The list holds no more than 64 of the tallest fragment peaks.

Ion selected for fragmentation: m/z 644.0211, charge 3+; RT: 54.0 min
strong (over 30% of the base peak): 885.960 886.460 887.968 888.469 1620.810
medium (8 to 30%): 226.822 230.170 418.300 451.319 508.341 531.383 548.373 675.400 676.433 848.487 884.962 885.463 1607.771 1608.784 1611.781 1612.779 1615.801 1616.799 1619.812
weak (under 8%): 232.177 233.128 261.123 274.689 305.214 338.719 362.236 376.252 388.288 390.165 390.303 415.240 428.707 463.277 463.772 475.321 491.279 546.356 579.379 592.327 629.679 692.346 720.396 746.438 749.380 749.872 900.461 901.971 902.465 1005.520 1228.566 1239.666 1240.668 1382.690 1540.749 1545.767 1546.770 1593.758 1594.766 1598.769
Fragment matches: no ion series assigned
Top candidate: not identified
Observed mass: 1929.041 Da

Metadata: Peptides were produced with trypsin as the protease. The peptides were measured on Orbitrap Fusion Lumos.